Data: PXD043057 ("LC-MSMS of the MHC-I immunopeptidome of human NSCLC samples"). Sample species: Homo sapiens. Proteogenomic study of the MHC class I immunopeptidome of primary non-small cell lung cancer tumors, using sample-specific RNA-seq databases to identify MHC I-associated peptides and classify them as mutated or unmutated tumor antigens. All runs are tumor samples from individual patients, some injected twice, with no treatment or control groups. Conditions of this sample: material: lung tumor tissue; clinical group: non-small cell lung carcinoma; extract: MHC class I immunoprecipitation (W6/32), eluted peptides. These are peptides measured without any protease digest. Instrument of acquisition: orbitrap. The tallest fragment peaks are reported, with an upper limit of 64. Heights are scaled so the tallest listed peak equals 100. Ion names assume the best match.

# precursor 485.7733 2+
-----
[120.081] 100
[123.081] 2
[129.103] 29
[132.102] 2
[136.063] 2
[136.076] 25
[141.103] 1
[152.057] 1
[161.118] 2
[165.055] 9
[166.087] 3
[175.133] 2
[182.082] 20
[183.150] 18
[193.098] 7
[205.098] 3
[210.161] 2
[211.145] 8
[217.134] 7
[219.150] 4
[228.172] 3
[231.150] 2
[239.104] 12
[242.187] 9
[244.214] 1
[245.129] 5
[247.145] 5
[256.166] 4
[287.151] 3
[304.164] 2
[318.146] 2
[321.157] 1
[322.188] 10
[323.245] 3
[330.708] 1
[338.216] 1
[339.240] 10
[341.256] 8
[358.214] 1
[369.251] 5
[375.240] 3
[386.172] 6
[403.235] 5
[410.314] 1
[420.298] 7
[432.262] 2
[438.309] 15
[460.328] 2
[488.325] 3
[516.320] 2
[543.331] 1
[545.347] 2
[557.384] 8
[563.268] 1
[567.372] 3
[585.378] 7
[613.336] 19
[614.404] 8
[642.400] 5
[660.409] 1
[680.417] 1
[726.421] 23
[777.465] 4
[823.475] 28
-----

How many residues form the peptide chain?
8 residues long.

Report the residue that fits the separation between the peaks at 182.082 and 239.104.
Observed difference: 57.022. Matching residue: glycine (G). Residue mass: 57.021.

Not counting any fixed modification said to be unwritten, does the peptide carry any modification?
No, nothing to report.

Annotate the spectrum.
ion	m/z
y1+ +Y	182.08
y2+ +G	239.10
y3+ +F	386.17
y5+ +KV	613.34
y6+ +L	726.42
y7+ +P	823.48
b2+ +FP	245.13
b3+ +L	358.21
b5+ +KV	585.38
b5-H2O+	567.37
a2+	217.13
a5+	557.38
int. PL-CO	183.15
int. FG	205.10
int. PL	211.15
int. VF-CO	219.15
int. KV	228.17
int. LK	242.19
int. VF	247.15
int. VFG	304.16
int. PLK	339.24
int. LKV	341.26
int. KVF	375.24
int. KVFG	432.26
int. PLKV	438.31
int. LKVF	488.33
int. PLKVFG	642.40
imm. F	120.08
imm. Y	136.08

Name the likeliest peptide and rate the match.
FPLKVFGY (0.99)

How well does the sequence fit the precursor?
The m/z should be 485.7735 in theory, so the error is -0.4 ppm.

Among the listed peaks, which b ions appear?
b2, b3 and b5.

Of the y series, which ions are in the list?
y1, y2, y3, y5, y6 and y7.

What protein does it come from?
Transmembrane protein 35B (TMEM35B, Q8NCS4), residues 47 to 54.